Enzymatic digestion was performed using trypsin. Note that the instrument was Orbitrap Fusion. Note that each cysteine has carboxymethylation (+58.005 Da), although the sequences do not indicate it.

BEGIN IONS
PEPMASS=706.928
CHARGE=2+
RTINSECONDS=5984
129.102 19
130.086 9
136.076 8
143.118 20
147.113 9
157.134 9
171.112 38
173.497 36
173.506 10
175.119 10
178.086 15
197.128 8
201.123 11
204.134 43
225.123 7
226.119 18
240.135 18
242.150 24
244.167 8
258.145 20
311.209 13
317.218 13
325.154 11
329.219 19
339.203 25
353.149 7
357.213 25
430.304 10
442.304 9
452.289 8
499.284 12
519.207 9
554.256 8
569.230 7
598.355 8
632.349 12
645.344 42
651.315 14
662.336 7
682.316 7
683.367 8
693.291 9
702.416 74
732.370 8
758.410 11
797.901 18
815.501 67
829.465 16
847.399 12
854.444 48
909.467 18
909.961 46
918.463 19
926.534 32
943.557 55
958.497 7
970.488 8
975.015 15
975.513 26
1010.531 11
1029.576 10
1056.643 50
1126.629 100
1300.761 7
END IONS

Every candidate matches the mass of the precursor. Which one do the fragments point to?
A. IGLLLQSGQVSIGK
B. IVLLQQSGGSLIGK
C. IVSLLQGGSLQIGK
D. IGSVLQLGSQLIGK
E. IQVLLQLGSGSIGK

D

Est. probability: 0.99
Interpreted peaks: 147.113 = y1, 204.134 = y2, 317.218 = y3, 430.304 = y4, 702.416 = y7, 815.501 = y8, 943.557 = y9, 1056.643 = y10, 171.112 = b2, 258.145 = b3, 357.213 = b4, 598.355 = b6, 129.102 = y1-H2O, 130.086 = y1-NH3, 926.534 = y9-NH3, 240.135 = b3-H2O, 339.203 = b4-H2O, 452.289 = b5-H2O, 143.118 = a2, 329.219 = a4, 242.150 = internal LQ